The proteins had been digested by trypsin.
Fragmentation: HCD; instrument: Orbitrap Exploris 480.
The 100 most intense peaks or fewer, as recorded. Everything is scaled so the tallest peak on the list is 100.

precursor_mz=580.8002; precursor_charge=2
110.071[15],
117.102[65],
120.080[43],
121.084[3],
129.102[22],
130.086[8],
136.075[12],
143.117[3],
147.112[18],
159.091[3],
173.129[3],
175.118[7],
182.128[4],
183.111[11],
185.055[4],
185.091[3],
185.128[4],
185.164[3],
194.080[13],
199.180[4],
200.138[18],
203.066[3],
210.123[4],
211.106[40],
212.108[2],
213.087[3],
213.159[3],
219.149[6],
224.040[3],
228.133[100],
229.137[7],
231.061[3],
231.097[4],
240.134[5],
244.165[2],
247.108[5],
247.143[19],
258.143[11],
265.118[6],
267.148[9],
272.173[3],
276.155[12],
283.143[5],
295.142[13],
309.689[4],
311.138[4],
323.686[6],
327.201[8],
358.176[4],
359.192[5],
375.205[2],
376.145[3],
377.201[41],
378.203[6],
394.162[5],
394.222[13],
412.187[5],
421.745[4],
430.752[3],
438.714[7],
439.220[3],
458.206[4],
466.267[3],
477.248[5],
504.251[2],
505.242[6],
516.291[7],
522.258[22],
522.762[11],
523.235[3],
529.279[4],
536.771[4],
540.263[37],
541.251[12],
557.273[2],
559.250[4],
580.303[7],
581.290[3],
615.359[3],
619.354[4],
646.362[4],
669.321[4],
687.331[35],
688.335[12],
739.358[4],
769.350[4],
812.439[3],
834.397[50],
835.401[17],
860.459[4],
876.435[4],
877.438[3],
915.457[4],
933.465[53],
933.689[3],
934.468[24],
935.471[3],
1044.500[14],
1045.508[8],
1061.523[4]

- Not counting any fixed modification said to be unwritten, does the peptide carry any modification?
  Negative.

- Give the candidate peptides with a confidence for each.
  {"VQVFFYTEK": "99%"}

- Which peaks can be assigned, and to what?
  147.112 = y1 +K; 276.155 = y2 +E; 377.201 = y3 +T; 540.263 = y4 +Y; 687.331 = y5 +F; 834.397 = y6 +F; 933.465 = y7 +V; 1061.523 = y8 +Q; 228.133 = b2 +VQ; 327.201 = b3 +V; 129.102 = y1-H2O; 130.086 = y1-NH3; 258.143 = y2-H2O; 359.192 = y3-H2O; 522.258 = y4-H2O; 523.235 = y4-NH3; 669.321 = y5-H2O; 915.457 = y7-H2O; 1044.500 = y8-NH3; 210.123 = b2-H2O; 211.106 = b2-NH3; 200.138 = a2; 213.087 = internal TE-H2O; 219.149 = internal VF-CO; 231.097 = internal TE; 247.108 = internal YT-H2O; 247.143 = internal VF; 265.118 = internal YT; 267.148 = internal FF-CO; 283.143 = internal FY-CO; 295.142 = internal FF; 311.138 = internal FY; 394.162 = internal YTE; 412.187 = internal FYT; 458.206 = internal FFY; 557.273 = internal VFFY; 559.250 = internal FFYT; 120.080 = Imm-F; 136.075 = Imm-Y; 121.084 = Imm-F 13C; 212.108 = b2-NH3 13C; 229.137 = b2 13C; 378.203 = y3 13C; 688.335 = y5 13C; 835.401 = y6 13C; 934.468 = y7 13C; 935.471 = y7 13C2; 1045.508 = y8-NH3 13C

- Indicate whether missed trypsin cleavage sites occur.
  Count: 0.

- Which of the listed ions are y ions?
  y1, y2, y3, y4, y5, y6, y7 and y8.

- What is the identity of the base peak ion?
  Peak at m/z 228.133, assigned b2: the first 2 residues (VQ), charge 1+.

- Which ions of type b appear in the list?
  b2 and b3.